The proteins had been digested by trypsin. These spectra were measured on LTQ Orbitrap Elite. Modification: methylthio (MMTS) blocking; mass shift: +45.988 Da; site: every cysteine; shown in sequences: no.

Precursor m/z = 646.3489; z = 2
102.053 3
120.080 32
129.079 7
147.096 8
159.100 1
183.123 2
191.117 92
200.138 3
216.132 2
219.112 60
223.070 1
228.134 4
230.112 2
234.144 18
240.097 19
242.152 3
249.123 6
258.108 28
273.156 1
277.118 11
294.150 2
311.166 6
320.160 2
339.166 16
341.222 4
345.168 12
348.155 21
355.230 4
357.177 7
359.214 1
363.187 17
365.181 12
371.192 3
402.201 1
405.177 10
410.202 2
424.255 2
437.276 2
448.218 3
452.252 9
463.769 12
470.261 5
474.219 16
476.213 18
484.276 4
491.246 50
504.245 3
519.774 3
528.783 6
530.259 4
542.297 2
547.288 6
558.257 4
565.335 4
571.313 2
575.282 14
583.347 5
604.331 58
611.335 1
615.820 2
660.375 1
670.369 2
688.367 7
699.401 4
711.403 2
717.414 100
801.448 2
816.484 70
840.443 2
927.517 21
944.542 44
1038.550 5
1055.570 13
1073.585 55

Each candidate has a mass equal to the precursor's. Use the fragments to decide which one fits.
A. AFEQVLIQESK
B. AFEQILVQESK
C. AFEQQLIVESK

Which one? A, AFEQVLIQESK. b and y ions matched in the spectrum: 15 for A, 10 for B and 8 for C.

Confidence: 99%
Interpreted peaks: immonium F 120.080, a2+ 191.117, int(QV-CO) 200.138, y2-H2O+ 216.132, b2+ 219.112, int(QV) 228.134, int(EQ-CO) 230.112, y2+ 234.144, int(EQ-H2O) 240.097, int(IQ) 242.152, int(FE-CO) 249.123, int(EQ) 258.108, int(FE) 277.118, a3+ 320.160, int(EQV-H2O) 339.166, b3+ 348.155, int(EQV) 357.177, y6++ 359.214, y3+ 363.187, int(IQE) 371.192, int(FEQ) 405.177, a4+ 448.218, y8-H2O++ 463.769, int(EQVL) 470.261, y4-NH3+ 474.219, b4+ 476.213, int(LIQE) 484.276, y4+ 491.246, int(FEQV) 504.245, y9-NH3++ 528.783, a5+ 547.288, b5-NH3+ 558.257, b5+ 575.282, y5+ 604.331, a6+ 660.375, b6+ 688.367, y6-H2O+ 699.401, y6+ 717.414, b7+ 801.448, y7+ 816.484, y8-NH3+ 927.517, y8+ 944.542, y9-H2O+ 1055.570, y9+ 1073.585